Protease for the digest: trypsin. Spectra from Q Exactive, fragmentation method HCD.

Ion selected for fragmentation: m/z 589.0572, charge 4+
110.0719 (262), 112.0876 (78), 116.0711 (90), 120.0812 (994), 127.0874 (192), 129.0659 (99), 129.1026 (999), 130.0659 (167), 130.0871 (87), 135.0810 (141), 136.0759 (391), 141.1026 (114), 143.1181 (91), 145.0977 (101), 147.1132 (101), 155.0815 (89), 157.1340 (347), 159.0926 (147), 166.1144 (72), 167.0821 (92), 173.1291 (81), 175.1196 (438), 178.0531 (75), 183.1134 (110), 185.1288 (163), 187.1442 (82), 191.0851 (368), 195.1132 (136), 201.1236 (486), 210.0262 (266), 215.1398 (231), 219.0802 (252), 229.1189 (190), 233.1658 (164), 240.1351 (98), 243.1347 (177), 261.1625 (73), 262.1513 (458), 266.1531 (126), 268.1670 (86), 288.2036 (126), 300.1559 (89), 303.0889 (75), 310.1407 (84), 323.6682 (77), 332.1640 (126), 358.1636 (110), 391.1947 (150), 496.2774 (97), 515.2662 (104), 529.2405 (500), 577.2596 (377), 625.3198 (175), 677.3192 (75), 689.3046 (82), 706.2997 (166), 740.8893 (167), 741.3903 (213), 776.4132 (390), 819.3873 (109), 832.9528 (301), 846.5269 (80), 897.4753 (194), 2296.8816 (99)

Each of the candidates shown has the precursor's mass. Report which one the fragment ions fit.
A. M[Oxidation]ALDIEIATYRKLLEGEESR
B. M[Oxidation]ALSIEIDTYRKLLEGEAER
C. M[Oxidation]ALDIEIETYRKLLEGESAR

Answer: A

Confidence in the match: 99%
Annotated peaks: 112.09 = R-NH3 immonium | 136.08 = Y immonium | 155.08 = b2-CH4SO | 175.12 = y1 | 191.09 = a2 | 219.08 = b2 | 262.15 = y2 | 268.17 = b3-CH4SO | 300.16 = internal ALD | 332.16 = b3 | 358.16 = internal DIE | 391.19 = y3 | 496.28 = b5-CH4SO | 577.26 = y5 | 625.32 = b6-CH4SO | 706.30 = y6 | 740.89 = y12²⁺ | 741.39 = y12²⁺ iso1 | 776.41 = y13²⁺ | 819.39 = y7 | 832.95 = y14²⁺ | 897.48 = y15²⁺